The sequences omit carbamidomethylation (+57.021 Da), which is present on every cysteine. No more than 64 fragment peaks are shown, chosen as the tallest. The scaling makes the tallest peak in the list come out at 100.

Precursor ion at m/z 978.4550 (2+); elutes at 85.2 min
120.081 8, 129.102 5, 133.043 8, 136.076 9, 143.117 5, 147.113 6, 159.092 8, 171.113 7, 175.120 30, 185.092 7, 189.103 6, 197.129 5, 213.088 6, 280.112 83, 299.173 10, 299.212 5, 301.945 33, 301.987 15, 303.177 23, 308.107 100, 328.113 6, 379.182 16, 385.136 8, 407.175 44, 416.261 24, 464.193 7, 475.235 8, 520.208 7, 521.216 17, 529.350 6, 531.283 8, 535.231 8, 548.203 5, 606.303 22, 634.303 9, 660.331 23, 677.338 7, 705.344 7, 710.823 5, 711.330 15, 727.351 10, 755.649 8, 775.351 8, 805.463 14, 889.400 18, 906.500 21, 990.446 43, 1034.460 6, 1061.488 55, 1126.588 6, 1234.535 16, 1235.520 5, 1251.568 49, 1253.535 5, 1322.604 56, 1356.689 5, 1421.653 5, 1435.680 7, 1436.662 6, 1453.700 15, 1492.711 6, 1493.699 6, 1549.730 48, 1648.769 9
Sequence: CFVGGLAW(+3.99)ATNDEDLQR
Confidence: highly likely, 90%
Close rivals: none
Modified residues: oxidation to kynurenine on W8
Monoisotopic mass: 1954.8843 Da
Share of listed intensity explained: 73%
Cleavages seen: 15 of 16
Order taken from the database: C1-F2
Peak identities:
120.081 8 = immonium F, 129.102 5 = ?, 133.043 8 = a1, 136.076 9 = ?, 143.117 5 = int GL-CO, 147.113 6 = ?, 159.092 8 = immonium W, 171.113 7 = int GL, 175.120 30 = y1, 185.092 7 = ?, 189.103 6 = ?, 197.129 5 = ?, 213.088 6 = ?, 280.112 83 = a2, 299.173 10 = int GGLA, 299.212 5 = ?, 301.945 33 = ?, 301.987 15 = ?, 303.177 23 = y2, 308.107 100 = b2, 328.113 6 = ?, 379.182 16 = a3, 385.136 8 = ?, 407.175 44 = b3, 416.261 24 = y3, 464.193 7 = b4, 475.235 8 = ?, 520.208 7 = ?, 521.216 17 = b5, 529.350 6 = ?, 531.283 8 = y4, 535.231 8 = ?, 548.203 5 = ?, 606.303 22 = a6, 634.303 9 = b6, 660.331 23 = y5, 677.338 7 = ?, 705.344 7 = b7, 710.823 5 = ?, 711.330 15 = ?, 727.351 10 = ?, 755.649 8 = ?, 775.351 8 = y6, 805.463 14 = ?, 889.400 18 = y7, 906.500 21 = ?, 990.446 43 = y8, 1034.460 6 = ?, 1061.488 55 = y9, 1126.588 6 = ?, 1234.535 16 = y10-NH3, 1235.520 5 = ?, 1251.568 49 = y10, 1253.535 5 = ?, 1322.604 56 = y11, 1356.689 5 = ?, 1421.653 5 = ?, 1435.680 7 = y12, 1436.662 6 = ?, 1453.700 15 = ?, 1492.711 6 = y13, 1493.699 6 = ?, 1549.730 48 = y14, 1648.769 9 = y15

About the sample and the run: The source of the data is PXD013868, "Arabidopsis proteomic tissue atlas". The biological material was derived from Arabidopsis thaliana. Sample conditions: strain: Columbia-0; genotype: wild type. Digested with trypsin. Recorded with HCD fragmentation (instrument: Q Exactive HF).